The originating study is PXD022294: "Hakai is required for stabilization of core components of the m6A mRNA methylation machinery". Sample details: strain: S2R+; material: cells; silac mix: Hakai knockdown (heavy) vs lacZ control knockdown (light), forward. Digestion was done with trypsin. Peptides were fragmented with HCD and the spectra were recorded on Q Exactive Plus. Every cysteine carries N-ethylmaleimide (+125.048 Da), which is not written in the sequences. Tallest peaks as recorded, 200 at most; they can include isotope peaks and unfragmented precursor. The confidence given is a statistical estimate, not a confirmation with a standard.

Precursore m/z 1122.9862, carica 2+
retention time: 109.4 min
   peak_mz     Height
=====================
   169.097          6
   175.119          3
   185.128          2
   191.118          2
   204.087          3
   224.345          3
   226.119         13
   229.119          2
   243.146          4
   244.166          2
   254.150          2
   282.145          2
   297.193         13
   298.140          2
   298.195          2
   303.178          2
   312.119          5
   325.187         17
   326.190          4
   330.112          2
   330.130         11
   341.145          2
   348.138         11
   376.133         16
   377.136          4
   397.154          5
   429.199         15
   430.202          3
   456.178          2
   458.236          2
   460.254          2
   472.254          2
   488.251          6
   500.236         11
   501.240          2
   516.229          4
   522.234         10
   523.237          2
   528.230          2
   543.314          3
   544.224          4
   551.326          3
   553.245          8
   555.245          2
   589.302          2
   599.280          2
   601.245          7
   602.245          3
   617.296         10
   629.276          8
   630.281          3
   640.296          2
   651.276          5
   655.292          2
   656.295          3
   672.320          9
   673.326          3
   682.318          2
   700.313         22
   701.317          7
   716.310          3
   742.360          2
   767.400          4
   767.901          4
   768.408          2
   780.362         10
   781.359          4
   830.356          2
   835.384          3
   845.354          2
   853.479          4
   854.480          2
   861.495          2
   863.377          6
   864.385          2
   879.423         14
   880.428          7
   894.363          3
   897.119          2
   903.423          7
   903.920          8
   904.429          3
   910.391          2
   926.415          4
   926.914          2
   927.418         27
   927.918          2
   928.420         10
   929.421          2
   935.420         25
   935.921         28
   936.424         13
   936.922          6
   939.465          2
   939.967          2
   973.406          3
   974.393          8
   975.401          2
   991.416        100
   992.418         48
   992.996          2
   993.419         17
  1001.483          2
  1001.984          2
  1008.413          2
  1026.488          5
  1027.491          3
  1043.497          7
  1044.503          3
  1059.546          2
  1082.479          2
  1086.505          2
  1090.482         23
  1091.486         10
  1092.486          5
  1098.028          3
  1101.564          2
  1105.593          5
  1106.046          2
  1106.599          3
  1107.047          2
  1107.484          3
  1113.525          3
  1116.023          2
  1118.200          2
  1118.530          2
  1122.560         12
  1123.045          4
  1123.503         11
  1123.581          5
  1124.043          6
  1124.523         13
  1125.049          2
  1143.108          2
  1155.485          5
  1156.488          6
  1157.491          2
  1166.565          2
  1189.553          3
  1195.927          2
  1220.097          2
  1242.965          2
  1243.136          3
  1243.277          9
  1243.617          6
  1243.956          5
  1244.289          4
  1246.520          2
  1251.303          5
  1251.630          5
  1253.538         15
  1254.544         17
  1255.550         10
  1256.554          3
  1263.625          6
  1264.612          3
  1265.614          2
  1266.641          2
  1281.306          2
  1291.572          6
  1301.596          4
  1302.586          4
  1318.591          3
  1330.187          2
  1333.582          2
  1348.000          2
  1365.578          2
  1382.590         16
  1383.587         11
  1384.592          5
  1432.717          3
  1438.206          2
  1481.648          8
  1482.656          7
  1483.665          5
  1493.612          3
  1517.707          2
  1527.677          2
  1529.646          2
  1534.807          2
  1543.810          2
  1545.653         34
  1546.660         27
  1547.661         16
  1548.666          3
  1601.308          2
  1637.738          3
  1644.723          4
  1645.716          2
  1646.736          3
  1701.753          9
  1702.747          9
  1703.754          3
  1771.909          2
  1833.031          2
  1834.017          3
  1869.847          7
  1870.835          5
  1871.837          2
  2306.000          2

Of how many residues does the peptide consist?
It contains 19 residues.

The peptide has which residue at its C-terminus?
Lysine (K).

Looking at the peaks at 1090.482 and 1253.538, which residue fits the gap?
Gap of 163.056 observed, consistent with residue mass 163.063 for tyrosine (Y).

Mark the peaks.
169.10: internal PA, 226.12: internal PAG, 325.19: internal PAGV, 326.19: internal PAGV isotope, 341.15: internal PNE, 348.14: a2+, 376.13: b2+, 377.14: b2+ isotope, 397.15: internal CPA, 456.18: internal YEY, 458.24: y5-CH4SO+, 488.25: internal PAGVY, 516.23: a4+, 522.23: y5+, 523.24: y5+ isotope, 544.22: b4+, 555.25: internal VYEY, 601.25: b5+, 602.25: b5+ isotope, 617.30: internal PAGVYE, 651.28: y6+, 672.32: a6+, 673.33: a6+ isotope, 700.31: b6+, 701.32: b6+ isotope, 835.38: a7+, 863.38: b7+, 864.39: b7+ isotope, 894.36: y8+, 903.42: y17-CH4SO++, 903.92: y17-CH4SO++ isotope, 904.43: y17-CH4SO++ 2nd isotope, 926.42: y17-H2O++, 926.91: y17-H2O++ isotope, 927.42: y9-CH4SO+, 928.42: y9-CH4SO+ isotope, 929.42: y9-CH4SO+ 2nd isotope, 935.42: y17++, 935.92: y17++ isotope, 936.42: y17++ 2nd isotope, 936.92: y17++ 3rd isotope, 973.41: y9-H2O+, 991.42: y9+, 992.42: y9+ isotope, 993.42: y9+ 2nd isotope, 1026.49: y10-CH4SO+, 1027.49: y10-CH4SO+ isotope, 1090.48: y10+, 1091.49: y10+ isotope, 1092.49: y10+ 2nd isotope, 1155.49: b9+, 1156.49: b9+ isotope, 1157.49: b9+ 2nd isotope, 1189.55: y11-CH4SO+, 1253.54: y11+, 1254.54: b10+, 1255.55: b10+ isotope, 1256.55: b10+ 2nd isotope, 1318.59: y12-CH4SO+, 1333.58: b11-H2O+, 1382.59: y12+, 1383.59: y12+ isotope, 1384.59: y12+ 2nd isotope, 1481.65: y13-CH4SO+, 1482.66: y13-CH4SO+ isotope, 1483.67: y13-CH4SO+ 2nd isotope, 1545.65: y13+, 1546.66: y13+ isotope, 1547.66: y13+ 2nd isotope, 1548.67: y13+ 3rd isotope, 1637.74: y15-CH4SO+, 1644.72: y14+, 1645.72: y14+ isotope, 1701.75: y15+, 1702.75: y15+ isotope, 1703.75: y15+ 2nd isotope, 1869.85: y17+, 1870.84: y17+ isotope, 1871.84: y17+ 2nd isotope

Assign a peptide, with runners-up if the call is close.
FCPAGVYEYVPNEEGGNM[Oxidation]K
Certainty: 99%